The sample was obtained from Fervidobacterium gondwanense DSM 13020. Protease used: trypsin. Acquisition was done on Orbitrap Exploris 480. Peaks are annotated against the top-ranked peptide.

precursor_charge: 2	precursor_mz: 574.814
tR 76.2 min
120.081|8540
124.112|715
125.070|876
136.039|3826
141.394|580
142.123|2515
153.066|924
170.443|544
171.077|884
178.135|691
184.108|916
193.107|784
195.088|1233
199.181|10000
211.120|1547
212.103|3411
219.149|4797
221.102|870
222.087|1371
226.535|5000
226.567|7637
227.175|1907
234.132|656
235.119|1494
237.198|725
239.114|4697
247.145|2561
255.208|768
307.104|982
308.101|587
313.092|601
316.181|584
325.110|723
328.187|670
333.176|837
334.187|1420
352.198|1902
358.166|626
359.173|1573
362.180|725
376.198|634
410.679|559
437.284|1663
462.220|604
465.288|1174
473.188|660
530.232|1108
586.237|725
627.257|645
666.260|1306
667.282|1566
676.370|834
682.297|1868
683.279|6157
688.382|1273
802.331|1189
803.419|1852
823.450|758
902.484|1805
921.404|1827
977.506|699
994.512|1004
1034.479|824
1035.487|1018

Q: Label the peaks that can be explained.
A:
* 333.176 = y3+ +DAK
* 462.220 = y4+ +E
* 688.382 = y6+ +LL
* 803.419 = y7+ +D
* 902.484 = y8+ +V
* 247.145 = b2+ +VF
* 219.149 = a2+
* 120.081 = imm. F

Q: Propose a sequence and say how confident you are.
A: VFVDLLEDAK
Confidence: 0.99
Also possible: nothing close

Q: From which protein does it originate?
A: Carbohydrate ABC transporter substrate-binding protein, CUT1 family (SAMN02745226_01499, A0A1M7T3M6), residues 362 to 371.

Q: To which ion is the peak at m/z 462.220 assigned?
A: m/z 462.220 is assigned as y4+, that is, the last 4 residues (EDAK), charge 1+.